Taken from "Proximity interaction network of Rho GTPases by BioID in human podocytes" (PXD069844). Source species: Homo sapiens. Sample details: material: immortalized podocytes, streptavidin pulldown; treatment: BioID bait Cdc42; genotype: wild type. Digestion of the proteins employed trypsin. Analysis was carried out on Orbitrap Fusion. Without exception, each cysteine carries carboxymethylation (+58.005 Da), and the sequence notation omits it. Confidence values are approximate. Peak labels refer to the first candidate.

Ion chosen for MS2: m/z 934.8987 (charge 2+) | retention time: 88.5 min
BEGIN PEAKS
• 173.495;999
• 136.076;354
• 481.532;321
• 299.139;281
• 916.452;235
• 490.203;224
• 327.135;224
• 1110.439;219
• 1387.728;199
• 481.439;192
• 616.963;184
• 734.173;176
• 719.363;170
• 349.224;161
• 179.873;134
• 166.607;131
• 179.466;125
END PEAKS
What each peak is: 719.36 y7+ | 1110.44 y10+ | 327.14 b2+ | 490.20 b3+ | 299.14 a2+ | 136.08 immonium Y
Possible peptides:
* YYYAVVDCDSPETASK: 90%
Elemental formula: C82H117N17O31S | Calculated monoisotopic mass: 1867.7822 Da | Intensity explained: 34% | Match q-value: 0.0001 | Source protein: ESF1 homolog (ESF1, Q9H501) | Position in protein: 433-448 | Taxon: Homo sapiens | Residues whose order the peaks leave open: A4-V6, D7-D9, S10-K16